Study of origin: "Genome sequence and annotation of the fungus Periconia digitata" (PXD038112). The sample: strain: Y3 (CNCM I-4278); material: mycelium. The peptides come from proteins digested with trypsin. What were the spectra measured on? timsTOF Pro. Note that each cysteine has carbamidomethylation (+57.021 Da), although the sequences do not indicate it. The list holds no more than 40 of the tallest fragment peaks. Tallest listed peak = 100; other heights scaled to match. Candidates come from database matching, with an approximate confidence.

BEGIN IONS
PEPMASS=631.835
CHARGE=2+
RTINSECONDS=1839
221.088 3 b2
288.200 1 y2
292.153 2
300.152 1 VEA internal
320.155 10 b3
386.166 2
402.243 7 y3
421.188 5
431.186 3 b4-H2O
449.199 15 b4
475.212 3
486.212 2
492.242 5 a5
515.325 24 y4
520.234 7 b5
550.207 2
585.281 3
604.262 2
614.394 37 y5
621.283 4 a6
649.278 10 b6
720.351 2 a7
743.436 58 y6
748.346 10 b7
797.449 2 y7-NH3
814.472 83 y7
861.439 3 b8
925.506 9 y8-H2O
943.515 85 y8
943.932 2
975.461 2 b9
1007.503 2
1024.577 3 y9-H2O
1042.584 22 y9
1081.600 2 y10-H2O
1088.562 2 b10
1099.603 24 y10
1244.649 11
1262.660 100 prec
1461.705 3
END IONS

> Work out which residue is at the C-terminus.
Arginine (R).

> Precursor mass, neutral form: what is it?
1261.655 Da, calculated as (m/z − 1.00728) × 2.

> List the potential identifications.
  YGVEAEVLNLR - secure, 99%

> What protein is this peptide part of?
Pyruvate dehydrogenase E1 component subunit beta (PDIGIT_LOCUS13560, A0A9W4XQC4), residues 277 to 287.

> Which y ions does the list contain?
y2, y3, y4, y5, y6, y7, y8, y9 and y10.

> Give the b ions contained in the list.
b2, b3, b4, b5, b6, b7, b8, b9 and b10.

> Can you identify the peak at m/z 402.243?
The ion at m/z 402.243 is y3, corresponding to the last 3 residues (NLR), charge 1+.